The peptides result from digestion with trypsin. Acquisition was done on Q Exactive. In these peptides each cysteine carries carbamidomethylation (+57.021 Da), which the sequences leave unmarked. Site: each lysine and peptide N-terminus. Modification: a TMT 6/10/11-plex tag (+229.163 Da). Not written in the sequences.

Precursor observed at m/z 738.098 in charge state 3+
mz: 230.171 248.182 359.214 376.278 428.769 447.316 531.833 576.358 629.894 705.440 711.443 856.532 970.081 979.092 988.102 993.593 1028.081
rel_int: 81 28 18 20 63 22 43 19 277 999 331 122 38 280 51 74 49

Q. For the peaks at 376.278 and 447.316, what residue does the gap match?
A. It works out to 71.038, which fits alanine (A) (residue mass 71.037).

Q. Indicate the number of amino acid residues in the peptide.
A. A total of 11 residues.

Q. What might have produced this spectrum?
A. EAKS[Phospho]PVKEEAK [0.99]

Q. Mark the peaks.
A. {"cleaved tag": 230.171, "b_1": 359.214, "y_1": 376.278, "b_4-H3PO4^2": 428.769, "y_2": 447.316, "y_5^2": 531.833, "y_3": 576.358, "y_7^2": 629.894, "prec-H3PO4^3": 705.440, "b_4-H3PO4": 856.532}